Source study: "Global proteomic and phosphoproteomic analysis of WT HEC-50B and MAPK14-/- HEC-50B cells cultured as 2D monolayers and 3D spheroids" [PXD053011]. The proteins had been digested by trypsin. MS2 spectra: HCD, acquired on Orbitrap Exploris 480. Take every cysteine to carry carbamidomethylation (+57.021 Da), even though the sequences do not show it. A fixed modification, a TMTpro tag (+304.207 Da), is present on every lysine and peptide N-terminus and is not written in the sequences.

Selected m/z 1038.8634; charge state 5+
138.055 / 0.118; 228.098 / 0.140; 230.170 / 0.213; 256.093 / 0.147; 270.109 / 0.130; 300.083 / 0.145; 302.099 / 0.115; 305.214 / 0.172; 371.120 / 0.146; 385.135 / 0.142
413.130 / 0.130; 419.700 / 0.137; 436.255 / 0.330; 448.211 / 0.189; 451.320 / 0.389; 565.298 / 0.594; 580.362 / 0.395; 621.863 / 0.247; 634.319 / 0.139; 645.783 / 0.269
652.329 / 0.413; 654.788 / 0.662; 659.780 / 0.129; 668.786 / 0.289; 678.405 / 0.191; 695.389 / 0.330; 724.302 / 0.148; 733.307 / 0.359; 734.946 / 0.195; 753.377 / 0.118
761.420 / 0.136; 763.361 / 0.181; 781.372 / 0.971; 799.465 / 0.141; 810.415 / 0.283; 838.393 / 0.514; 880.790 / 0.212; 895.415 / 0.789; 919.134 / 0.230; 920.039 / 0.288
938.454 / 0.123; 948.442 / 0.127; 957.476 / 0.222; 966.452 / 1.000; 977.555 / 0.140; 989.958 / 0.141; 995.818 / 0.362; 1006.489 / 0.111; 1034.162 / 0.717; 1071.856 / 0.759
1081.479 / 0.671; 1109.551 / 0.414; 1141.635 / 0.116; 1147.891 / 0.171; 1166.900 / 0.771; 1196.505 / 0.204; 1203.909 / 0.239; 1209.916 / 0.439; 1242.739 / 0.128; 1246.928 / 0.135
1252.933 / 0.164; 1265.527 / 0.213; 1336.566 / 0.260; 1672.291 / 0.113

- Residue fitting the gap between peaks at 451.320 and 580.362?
  Spacing 129.042 -> glutamate (E), residue mass 129.043.

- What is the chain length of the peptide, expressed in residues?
  38 residues long.

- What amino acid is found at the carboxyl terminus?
  K (lysine).

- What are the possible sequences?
  - MESEGGADDS(ph)AEEGDLLDDDDNEDRGDDQLELIKDDEK (99%)

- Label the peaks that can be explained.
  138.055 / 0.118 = ?; 228.098 / 0.140 = ?; 230.170 / 0.213 = ?; 256.093 / 0.147 = ?; 270.109 / 0.130 = ?; 300.083 / 0.145 = ?; 302.099 / 0.115 = internal ADD; 305.214 / 0.172 = whole tag; 371.120 / 0.146 = ?; 385.135 / 0.142 = ?
413.130 / 0.130 = ?; 419.700 / 0.137 = ?; 436.255 / 0.330 = b1; 448.211 / 0.189 = ?; 451.320 / 0.389 = y1; 565.298 / 0.594 = b2; 580.362 / 0.395 = y2; 621.863 / 0.247 = y5++; 634.319 / 0.139 = b3-H2O; 645.783 / 0.269 = ?
652.329 / 0.413 = b3; 654.788 / 0.662 = ?; 659.780 / 0.129 = ?; 668.786 / 0.289 = ?; 678.405 / 0.191 = y6++; 695.389 / 0.330 = y3; 724.302 / 0.148 = ?; 733.307 / 0.359 = ?; 734.946 / 0.195 = y7++; 753.377 / 0.118 = a4
761.420 / 0.136 = y14+++; 763.361 / 0.181 = b4-H2O; 781.372 / 0.971 = b4; 799.465 / 0.141 = y8++; 810.415 / 0.283 = y4; 838.393 / 0.514 = b5; 880.790 / 0.212 = y17+++; 895.415 / 0.789 = b6; 919.134 / 0.230 = y18+++; 920.039 / 0.288 = y10++
938.454 / 0.123 = a7; 948.442 / 0.127 = b7-H2O; 957.476 / 0.222 = y19+++; 966.452 / 1.000 = b7; 977.555 / 0.140 = y11++; 989.958 / 0.141 = ?; 995.818 / 0.362 = y20+++; 1006.489 / 0.111 = ?; 1034.162 / 0.717 = y21+++; 1071.856 / 0.759 = y22+++
1081.479 / 0.671 = b8; 1109.551 / 0.414 = y23+++; 1141.635 / 0.116 = y14++; 1147.891 / 0.171 = y24+++; 1166.900 / 0.771 = y25+++; 1196.505 / 0.204 = b9; 1203.909 / 0.239 = ?; 1209.916 / 0.439 = y26+++; 1242.739 / 0.128 = ?; 1246.928 / 0.135 = ?
1252.933 / 0.164 = y27+++; 1265.527 / 0.213 = b10-H3PO4; 1336.566 / 0.260 = b11-H3PO4; 1672.291 / 0.113 = ?

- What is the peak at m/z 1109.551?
  The ion at m/z 1109.551 is y23+++, corresponding to the last 23 residues (LLDDDDNEDRGDDQLELIKDDEK), charge 3+.

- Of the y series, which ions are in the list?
  y1, y2, y3, y4, y5, y6, y7, y8, y10, y11, y14, y17, y18, y19, y20, y21, y22, y23, y24, y25, y26 and y27.

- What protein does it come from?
  Heterogeneous nuclear ribonucleoproteins C1/C2 (HNRNPC, P07910), residues 251 to 288.